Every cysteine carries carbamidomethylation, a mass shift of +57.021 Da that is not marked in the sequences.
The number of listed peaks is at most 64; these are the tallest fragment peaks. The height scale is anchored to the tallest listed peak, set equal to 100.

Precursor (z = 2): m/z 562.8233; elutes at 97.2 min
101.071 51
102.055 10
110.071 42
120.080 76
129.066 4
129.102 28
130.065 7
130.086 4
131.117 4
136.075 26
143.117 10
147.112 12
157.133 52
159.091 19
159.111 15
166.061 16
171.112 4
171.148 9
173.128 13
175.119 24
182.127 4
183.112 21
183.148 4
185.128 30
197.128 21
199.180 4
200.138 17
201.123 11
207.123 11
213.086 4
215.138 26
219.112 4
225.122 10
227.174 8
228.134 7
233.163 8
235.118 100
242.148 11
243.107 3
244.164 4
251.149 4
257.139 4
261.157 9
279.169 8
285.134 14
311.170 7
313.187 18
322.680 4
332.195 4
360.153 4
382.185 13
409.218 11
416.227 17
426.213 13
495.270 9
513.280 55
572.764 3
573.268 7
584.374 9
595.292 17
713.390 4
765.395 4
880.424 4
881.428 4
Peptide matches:
* ALQVTVPHFL [0.99]
Modifications: none; Chemical formula: C54H85N13O13; Precursor error: -6.2 ppm; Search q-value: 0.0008; Taxon: Homo sapiens; Observed mass: 1123.632 Da; Cleavage: one end was not made by the enzyme
Fragment matches:
101.071 51 imm. Q
102.055 10 n/a
110.071 42 imm. H
120.080 76 imm. F
129.066 4 n/a
129.102 28 n/a
130.065 7 n/a
130.086 4 n/a
131.117 4 n/a
136.075 26 n/a
143.117 10 n/a
147.112 12 n/a
157.133 52 a2
159.091 19 n/a
159.111 15 n/a
166.061 16 n/a
171.112 4 n/a
171.148 9 n/a
173.128 13 n/a
175.119 24 n/a
182.127 4 n/a
183.112 21 n/a
183.148 4 n/a
185.128 30 b2
197.128 21 n/a
199.180 4 n/a
200.138 17 n/a
201.123 11 n/a
207.123 11 n/a
213.086 4 n/a
215.138 26 n/a
219.112 4 n/a
225.122 10 n/a
227.174 8 n/a
228.134 7 n/a
233.163 8 n/a
235.118 100 n/a
242.148 11 n/a
243.107 3 n/a
244.164 4 n/a
251.149 4 n/a
257.139 4 n/a
261.157 9 y2-H2O
279.169 8 y2
285.134 14 n/a
311.170 7 n/a
313.187 18 b3
322.680 4 n/a
332.195 4 n/a
360.153 4 n/a
382.185 13 int(PHF)
409.218 11 n/a
416.227 17 y3
426.213 13 n/a
495.270 9 y4-H2O
513.280 55 y4
572.764 3 n/a
573.268 7 n/a
584.374 9 n/a
595.292 17 n/a
713.390 4 y6
765.395 4 n/a
880.424 4 n/a
881.428 4 n/a

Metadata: Organisms in this study: Mycobacterium tuberculosis and Homo sapiens. Recorded for this sample: extract: FASP tryptic digest. Proteolysis: trypsin. Acquisition details: instrument Q Exactive, fragmentation HCD.